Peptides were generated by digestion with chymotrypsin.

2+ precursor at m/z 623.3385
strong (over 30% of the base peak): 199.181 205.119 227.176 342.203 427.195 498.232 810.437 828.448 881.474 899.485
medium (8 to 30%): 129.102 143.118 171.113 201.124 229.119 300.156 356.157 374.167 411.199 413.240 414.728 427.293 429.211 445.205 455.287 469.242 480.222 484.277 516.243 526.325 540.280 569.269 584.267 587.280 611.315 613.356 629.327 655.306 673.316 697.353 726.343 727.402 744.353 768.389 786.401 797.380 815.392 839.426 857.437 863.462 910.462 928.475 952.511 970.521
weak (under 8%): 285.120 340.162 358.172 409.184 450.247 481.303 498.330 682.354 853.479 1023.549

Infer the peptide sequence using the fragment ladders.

The precursor has m/z 623.3385 and charge 2+, which gives a neutral mass of 1244.662 Da.

Starting from a proton (1.007), the b series reads from the N-terminus:
b2 227.176: +226.169 = maybe L/I + L/I
b3 342.203: +115.027 = D
b4 455.287: +113.084 = L/I
b5 526.325: +71.038 = A
b6 613.356: +87.031 = S
b(n) 727.402: +114.046 = maybe N, or G + G
b(n) 828.448: +101.046 = T
b(n) 899.485: +71.037 = A
b(n) 970.521: +71.036 = A
What remains between the final b ion and the whole peptide (MH+, less water)? 257.14 = a gap that fits E + K, or R + T (order open)

These singly charged ions give only part of the sequence: [226.169]DLAS[114.046]TAA[257.14]. L is written for L/I.

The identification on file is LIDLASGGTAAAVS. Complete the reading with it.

226.169: LI, 226.168 by calculation
114.046: GG, 114.043 by calculation
257.14: AVS, 257.138 by calculation
The whole peptide comes to 1244.661 Da, against 1244.662 measured.

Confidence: 0.99
Labelled peaks: 205.12: y2, 227.18: b2, 342.20: b3, 455.29: b4, 526.33: b5, 613.36: b6, 727.40: b8, 828.45: b9, 899.49: b10, 970.52: b11, 810.44: b9-H2O, 881.47: b10-H2O, 952.51: b11-H2O, 1023.55: b12-H2O, 199.18: a2, 427.29: a4, 498.33: a5, 143.12: int(AV-CO), 171.11: int(AV), 201.12: int(ID-CO), 229.12: int(ID), 300.16: int(DLA), 413.24: int(IDLA)